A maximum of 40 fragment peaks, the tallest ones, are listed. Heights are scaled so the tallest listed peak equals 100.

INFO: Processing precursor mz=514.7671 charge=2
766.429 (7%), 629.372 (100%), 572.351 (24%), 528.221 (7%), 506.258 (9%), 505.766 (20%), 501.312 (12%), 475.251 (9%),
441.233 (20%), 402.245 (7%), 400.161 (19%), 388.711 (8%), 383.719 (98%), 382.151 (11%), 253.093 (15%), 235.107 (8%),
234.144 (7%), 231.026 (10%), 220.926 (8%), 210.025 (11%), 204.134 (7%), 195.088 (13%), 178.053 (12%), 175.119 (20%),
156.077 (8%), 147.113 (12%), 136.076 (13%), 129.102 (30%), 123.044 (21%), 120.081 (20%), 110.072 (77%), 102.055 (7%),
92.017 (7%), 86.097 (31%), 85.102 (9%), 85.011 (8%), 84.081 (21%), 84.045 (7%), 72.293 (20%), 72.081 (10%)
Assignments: immonium V = 72.08 | immonium L/I = 86.10 | immonium H = 110.07 | immonium F = 120.08 | y1 = 175.12 | internal-HG = 195.09 | a2 = 235.11 | internal-DH = 253.09 | b3-H2O = 382.15 | y7(2+) = 383.72 | b3 = 400.16 | y3 = 402.25 | y8(2+) = 441.23 | y4 = 501.31 | p-H2O(2+) = 505.77 | p-NH3(2+) = 506.26 | b5 = 528.22 | y5 = 572.35 | y6 = 629.37 | y7 = 766.43
Interpretation: FDHGAVLNR 99%
PTMs: none
Molecular formula: C45H69N15O13
Calculated monoisotopic mass: 1027.5199 Da
Share of listed intensity explained: 69%
Backbone bonds with an ion: 7 of 8
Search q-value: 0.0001
Observed mass: 1027.520 Da

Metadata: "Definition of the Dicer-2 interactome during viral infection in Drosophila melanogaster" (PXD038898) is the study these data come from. The material is from Drosophila melanogaster. Sample conditions: material: whole adult flies; extract: anti-GFP immunoprecipitate. The proteins had been digested by trypsin. Recorded on Q Exactive.